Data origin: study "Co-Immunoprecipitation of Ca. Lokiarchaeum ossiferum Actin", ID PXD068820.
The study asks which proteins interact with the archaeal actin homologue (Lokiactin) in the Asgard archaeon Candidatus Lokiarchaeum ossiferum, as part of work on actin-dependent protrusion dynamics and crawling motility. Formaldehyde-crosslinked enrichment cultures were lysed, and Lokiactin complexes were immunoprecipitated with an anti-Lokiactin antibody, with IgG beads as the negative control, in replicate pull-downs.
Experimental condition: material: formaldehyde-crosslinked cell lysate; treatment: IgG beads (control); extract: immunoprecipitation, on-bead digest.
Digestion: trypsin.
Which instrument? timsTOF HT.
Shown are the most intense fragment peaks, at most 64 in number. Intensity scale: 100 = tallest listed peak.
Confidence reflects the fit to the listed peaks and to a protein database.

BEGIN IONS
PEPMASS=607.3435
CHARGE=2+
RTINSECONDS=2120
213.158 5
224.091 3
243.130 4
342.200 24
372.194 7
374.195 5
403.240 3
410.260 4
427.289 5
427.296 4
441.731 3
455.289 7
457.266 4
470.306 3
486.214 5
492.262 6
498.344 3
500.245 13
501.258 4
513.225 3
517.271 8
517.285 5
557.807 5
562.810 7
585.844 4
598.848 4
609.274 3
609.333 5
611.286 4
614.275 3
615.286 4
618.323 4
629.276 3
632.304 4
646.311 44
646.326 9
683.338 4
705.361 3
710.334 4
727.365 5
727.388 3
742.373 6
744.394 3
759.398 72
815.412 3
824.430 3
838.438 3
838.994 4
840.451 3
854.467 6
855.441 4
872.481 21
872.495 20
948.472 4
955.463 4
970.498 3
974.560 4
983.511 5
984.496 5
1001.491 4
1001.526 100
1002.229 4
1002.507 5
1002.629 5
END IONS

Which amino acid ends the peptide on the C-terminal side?
Residue: lysine (K).

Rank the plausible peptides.
VIEILENQQK [confident, 99%]

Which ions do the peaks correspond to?
213.158: b2; 342.200: b3; 427.289: a4; 455.289: b4; 492.262: y8-H2O++; 500.245: y4-NH3; 501.258: y8++; 517.271: y4; 557.807: y9++; 646.311: y5; 742.373: y6-NH3; 759.398: y6; 854.467: y7-H2O; 855.441: y7-NH3; 872.481: y7; 983.511: y8-H2O; 984.496: y8-NH3; 1001.526: y8

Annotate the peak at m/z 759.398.
m/z 759.398 is y6: the last 6 residues (LENQQK), charge 1+.

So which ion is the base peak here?
The identity of the m/z 1001.526 peak is y8: the last 8 residues (EILENQQK), charge 1+.